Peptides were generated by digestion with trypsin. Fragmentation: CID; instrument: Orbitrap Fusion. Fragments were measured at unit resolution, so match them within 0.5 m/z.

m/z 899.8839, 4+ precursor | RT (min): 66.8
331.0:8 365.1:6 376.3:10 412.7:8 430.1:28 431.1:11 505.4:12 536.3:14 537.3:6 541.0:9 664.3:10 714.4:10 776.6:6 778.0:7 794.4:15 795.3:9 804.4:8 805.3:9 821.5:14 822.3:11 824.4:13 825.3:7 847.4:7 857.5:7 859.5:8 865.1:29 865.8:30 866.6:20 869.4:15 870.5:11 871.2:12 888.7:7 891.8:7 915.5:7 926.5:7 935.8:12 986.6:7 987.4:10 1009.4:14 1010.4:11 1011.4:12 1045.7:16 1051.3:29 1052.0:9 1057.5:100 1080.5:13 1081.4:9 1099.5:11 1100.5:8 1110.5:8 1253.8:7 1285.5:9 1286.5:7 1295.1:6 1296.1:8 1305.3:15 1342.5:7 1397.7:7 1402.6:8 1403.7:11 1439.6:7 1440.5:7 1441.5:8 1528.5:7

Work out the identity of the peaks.
865.1 -> y13^2+; 430.1 -> b4; 794.4 -> b8; 821.5 -> y12^2+; 1009.4 -> y6; 536.3 -> y2; 1080.5 -> y7; 824.4 -> y4; 505.4 -> y6^2+; 1011.4 -> b10; 431.1 -> b4 iso1; 1010.4 -> y6 iso1; 376.3 -> y1; 664.3 -> y3; 1081.4 -> y7 iso1; 541.0 -> y7^2+; 1285.5 -> b12; 795.3 -> b8 iso1; 331.0 -> b3; 412.7 -> y4^2+; 804.4 -> b15-18^2+; 1286.5 -> b12 iso1; 986.6 -> y16^2+; 825.3 -> y4 iso1; 778.0 -> y11^2+; 537.3 -> y2 iso1

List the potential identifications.
#1 DSQVPGPIGC(cam)NC(cam)DPQGSVSSQC(cam)DAAGQC(cam)QC(cam)K(tmt)	0.99